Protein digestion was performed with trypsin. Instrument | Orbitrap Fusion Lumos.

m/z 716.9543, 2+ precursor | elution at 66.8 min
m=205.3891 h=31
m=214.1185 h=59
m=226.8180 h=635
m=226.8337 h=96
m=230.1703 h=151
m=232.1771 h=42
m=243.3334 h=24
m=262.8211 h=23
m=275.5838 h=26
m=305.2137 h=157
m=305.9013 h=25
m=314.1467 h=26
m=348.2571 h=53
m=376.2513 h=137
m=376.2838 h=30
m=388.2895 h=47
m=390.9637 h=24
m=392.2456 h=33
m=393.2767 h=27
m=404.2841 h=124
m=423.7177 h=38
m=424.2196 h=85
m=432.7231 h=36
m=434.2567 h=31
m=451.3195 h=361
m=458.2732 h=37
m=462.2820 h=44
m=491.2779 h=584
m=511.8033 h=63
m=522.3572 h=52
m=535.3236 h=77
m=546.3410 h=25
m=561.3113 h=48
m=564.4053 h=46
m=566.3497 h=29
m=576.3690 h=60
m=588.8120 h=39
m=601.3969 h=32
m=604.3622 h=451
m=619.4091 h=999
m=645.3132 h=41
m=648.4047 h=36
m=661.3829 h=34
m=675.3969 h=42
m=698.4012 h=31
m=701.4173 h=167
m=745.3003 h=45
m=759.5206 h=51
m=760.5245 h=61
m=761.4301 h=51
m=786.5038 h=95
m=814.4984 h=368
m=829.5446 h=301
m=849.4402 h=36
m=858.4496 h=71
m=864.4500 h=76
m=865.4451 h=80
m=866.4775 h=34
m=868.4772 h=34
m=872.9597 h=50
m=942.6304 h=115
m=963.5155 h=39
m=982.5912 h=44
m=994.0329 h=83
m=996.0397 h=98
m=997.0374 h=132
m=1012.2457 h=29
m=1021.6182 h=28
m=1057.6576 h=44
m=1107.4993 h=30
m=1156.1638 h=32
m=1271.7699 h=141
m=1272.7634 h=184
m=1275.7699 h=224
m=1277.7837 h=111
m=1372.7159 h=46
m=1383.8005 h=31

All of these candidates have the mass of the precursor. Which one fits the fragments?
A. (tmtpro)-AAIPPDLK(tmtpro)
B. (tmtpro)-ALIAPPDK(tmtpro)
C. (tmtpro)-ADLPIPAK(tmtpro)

C
Match counts for b and y ions: 5 for A, 5 for B and 12 for C.

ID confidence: near certain
Ion assignments:
intact tag	305.2137
a1	348.2571
b1	376.2513
y1	451.3195
b2	491.2779
y2	522.3572
a3	576.3690
y3-H2O	601.3969
b3	604.3622
y3	619.4091
b4	701.4173
a5	786.5038
b5	814.4984
y5	829.5446
y6	942.6304
b7	982.5912
y7	1057.6576